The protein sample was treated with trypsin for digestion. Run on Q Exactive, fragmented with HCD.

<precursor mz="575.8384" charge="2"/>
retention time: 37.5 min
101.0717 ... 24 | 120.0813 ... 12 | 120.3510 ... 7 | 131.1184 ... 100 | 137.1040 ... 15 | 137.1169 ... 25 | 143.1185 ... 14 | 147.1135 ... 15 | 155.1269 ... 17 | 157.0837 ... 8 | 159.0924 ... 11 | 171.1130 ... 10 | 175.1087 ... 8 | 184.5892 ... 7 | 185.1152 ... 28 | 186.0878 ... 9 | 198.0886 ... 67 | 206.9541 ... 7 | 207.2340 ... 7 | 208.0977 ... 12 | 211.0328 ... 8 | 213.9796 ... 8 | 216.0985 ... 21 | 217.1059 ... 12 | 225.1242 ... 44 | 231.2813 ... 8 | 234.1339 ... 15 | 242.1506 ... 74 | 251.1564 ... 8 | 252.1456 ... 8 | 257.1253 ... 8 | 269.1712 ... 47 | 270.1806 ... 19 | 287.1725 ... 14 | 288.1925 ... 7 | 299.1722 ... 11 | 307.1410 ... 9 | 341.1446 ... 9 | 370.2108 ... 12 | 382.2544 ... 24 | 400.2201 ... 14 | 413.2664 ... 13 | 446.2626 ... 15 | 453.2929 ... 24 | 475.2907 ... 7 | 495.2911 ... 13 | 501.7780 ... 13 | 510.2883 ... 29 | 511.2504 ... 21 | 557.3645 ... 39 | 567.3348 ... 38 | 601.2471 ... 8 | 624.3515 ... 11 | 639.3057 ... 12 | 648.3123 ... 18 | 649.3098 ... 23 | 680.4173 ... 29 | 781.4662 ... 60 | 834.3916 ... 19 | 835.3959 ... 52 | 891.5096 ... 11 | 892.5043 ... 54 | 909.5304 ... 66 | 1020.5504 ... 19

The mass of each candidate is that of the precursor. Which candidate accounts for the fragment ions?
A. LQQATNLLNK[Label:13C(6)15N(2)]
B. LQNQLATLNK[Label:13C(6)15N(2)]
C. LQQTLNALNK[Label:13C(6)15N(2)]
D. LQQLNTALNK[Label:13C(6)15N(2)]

C, i.e. LQQTLNALNK[Label:13C(6)15N(2)]. b and y ions matched in the spectrum: 7 for A, 5 for B, 10 for C and 8 for D.

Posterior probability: 0.99
Identified fragments:
| m/z | ion |
|---|---|
| 155.13 | y1 |
| 269.17 | y2 |
| 382.25 | y3 |
| 453.29 | y4 |
| 567.33 | y5 |
| 680.42 | y6 |
| 781.47 | y7 |
| 909.53 | y8 |
| 242.15 | b2 |
| 370.21 | b3 |
| 137.12 | y1-H2O |
| 252.15 | y2-NH3 |
| 891.51 | y8-H2O |
| 892.50 | y8-NH3 |
| 446.26 | y8-H2O²⁺ |
| 1020.55 | y9-NH3 |
| 510.29 | y9-H2O²⁺ |
| 225.12 | b2-NH3 |
| 186.09 | NA internal |
| 257.13 | QQ internal |
| 299.17 | LNA internal |
| 400.22 | TLNA internal |
| 101.07 | immonium Q |